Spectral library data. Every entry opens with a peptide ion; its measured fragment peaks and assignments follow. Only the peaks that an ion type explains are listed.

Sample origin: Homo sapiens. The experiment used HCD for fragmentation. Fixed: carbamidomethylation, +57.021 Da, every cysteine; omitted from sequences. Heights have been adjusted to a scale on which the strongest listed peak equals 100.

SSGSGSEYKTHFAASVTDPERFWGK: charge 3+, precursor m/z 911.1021
120.080	7	Imm-F
129.102	13	y1-H2O
130.086	5	y1-NH3
145.060	5	internal-SG
147.076	13	a2
147.113	5	y1
157.061	8	b2-H2O
175.071	12	b2
204.134	10	y2
214.082	19	b3-H2O
232.092	6	b3
239.114	5	internal-TH
274.103	6	internal-GSE
301.113	5	b4-H2O
319.124	5	b4
358.134	5	b5-H2O
390.213	4	y3
460.242	28	y7²⁺
552.239	4	b11-H2O²⁺
561.245	8	b11²⁺
568.279	4	y9²⁺
574.206	5	b7-H2O
634.779	8	b12²⁺
670.298	10	b13²⁺
693.382	6	y5
705.816	8	b14²⁺
740.326	10	b15-H2O²⁺
749.333	5	b15²⁺
773.371	5	internal-PERFWG
853.075	4	y23³⁺
919.477	100	y7
924.951	5	y16²⁺
984.424	5	b10
1034.504	14	y8
1121.484	6	b11
1135.551	36	y9
How sure: 0.99

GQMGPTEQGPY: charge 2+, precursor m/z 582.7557
127.088	26	internal-GP-CO
136.077	9	Imm-Y
155.083	30	internal-GP
168.078	6	b2-H2O
169.062	39	b2-NH3
171.114	5	internal-PT-CO
181.098	8	internal-PT-H2O
182.083	4	y1
186.089	64	b2
189.071	4	internal-MG
199.109	8	internal-PT
238.120	18	internal-GPT-H2O
256.131	7	internal-GPT
279.136	100	y2
283.142	3	internal-QGP
310.142	6	internal-PTE-H2O
317.131	6	b3
328.153	5	internal-PTE
336.158	36	y3
357.125	8	b4-NH3
385.174	4	internal-GPTE
446.208	21	y4-H2O
456.213	8	internal-PTEQ
464.218	5	y4
513.235	11	internal-PTEQG
554.245	3	b6-H2O
683.286	7	b7-H2O
791.366	9	y7
848.390	5	y8
How sure: 0.99

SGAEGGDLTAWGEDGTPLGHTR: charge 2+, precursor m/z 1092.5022
145.060	8	b2
159.091	4	Imm-W
175.119	9	y1
201.086	7	internal-AE
216.098	12	b3
258.108	5	internal-GAE
276.167	18	y2
327.129	6	b4-H2O
345.139	9	b4
359.119	11	internal-EGGD
384.150	6	b5-H2O
413.227	11	y3
470.246	30	y4
556.197	17	b7-H2O
574.210	27	b7
659.297	6	a8
669.282	11	b8-H2O
680.383	88	y6
687.293	14	b8
770.328	15	b9-H2O
781.428	8	y7
788.338	11	b9
805.895	5	y15²⁺
820.440	5	y8-H2O
838.452	58	y8
841.370	22	b10-H2O
859.377	16	b10
920.431	10	y18²⁺
953.478	27	y9
984.958	5	y19²⁺
1027.449	7	b11-H2O
1045.466	12	b11
1082.523	14	y10
1083.503	30	prec-H2O²⁺
1121.531	6	y11-H2O
1122.535	7	y11-H2O isotope
1139.544	100	y11
1307.606	5	y12-H2O
1308.604	6	y12-NH3
1325.622	77	y12
1396.662	51	y13
1486.624	3	b16-H2O
1497.705	38	y14
1610.795	10	y15
1611.790	11	y15 isotope
1908.840	4	b20
How sure: 0.99